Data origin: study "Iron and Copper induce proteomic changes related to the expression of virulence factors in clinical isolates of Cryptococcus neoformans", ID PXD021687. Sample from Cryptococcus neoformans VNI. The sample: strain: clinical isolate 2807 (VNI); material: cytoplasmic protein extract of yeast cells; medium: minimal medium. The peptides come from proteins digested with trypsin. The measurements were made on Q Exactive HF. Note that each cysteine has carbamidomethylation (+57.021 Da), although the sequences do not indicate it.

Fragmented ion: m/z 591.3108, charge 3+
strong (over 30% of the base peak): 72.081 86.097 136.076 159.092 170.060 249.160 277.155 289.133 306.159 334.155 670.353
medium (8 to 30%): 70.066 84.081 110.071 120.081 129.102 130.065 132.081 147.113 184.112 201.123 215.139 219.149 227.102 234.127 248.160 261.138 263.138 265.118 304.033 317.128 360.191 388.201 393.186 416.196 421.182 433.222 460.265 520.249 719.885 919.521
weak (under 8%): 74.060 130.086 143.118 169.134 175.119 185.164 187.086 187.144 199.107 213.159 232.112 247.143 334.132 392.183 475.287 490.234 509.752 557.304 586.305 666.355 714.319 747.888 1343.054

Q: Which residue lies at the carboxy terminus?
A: Lysine [K].

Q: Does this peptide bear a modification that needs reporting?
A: None.

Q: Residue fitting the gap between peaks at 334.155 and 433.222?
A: The spacing comes out at 99.067. That corresponds to valine (V), residue mass 99.068.

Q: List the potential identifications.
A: WFVPEGHPTVFNITK (very strong)

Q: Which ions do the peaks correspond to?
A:
147.113: y(1)
74.060: y(1)^2
248.160: y(2)
475.287: y(4)
919.521: y(8)
460.265: y(8)^2
557.304: y(10)^2
670.353: y(12)^2
719.885: y(13)^2
334.155: b(2)
433.222: b(3)
129.102: y(1)-18
130.086: y(1)-17
306.159: a(2)
187.144: int(IT-28)
199.107: int(PT)
201.123: int(TV)
215.139: int(IT)
219.149: int(FV-28)
227.102: int(PE)
247.143: int(FV)
393.186: int(GHPT)
421.182: int(PEGH)
70.066: immonium P
72.081: immonium V
84.081: immonium K-17
86.097: immonium L/I
110.071: immonium H
120.081: immonium F
159.092: immonium W